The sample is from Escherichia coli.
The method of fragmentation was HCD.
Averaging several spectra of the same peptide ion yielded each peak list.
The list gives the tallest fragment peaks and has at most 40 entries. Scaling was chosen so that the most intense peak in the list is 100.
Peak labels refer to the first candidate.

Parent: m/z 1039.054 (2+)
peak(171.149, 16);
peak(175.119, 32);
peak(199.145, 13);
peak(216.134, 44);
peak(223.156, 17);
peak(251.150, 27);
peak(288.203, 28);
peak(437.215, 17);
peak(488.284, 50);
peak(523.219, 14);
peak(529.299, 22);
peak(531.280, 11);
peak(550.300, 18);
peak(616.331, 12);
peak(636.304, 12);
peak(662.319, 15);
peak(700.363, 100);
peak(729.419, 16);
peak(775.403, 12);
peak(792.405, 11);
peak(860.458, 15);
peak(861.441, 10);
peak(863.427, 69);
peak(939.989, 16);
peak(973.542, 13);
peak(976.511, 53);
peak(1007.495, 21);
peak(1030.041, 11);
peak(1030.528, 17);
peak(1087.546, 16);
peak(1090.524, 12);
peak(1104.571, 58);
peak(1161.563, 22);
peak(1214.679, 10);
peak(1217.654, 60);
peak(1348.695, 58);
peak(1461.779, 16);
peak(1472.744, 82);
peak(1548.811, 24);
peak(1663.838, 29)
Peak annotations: a2 171.149; y1 175.119; b2 199.145; int SK 216.134; y2 288.203; y4 488.284; b5 529.299; b6 616.331; y6 700.363; b7 729.419; b8 860.458; y7 863.427; y16^2 939.989; b9 973.542; y8 976.511; parent-H2O^2 1030.041; parent-H2O^2+i 1030.528; y9-NH3 1087.546; y9 1104.571; b11 1214.679; y10 1217.654; y11 1348.695; y12 1461.779; y13 1548.811; y14 1663.838
Putative peptide: VVSKDSLMLQLYPDAELR, 0.99
Modified residues: none
Monoisotopic mass: 2076.0925 Da
Cleavages seen: 13 of 17
Protein match: Transcriptional regulatory protein PhoP (phoP, P23836)
Protein positions: 168-185
Protein's organism: Escherichia coli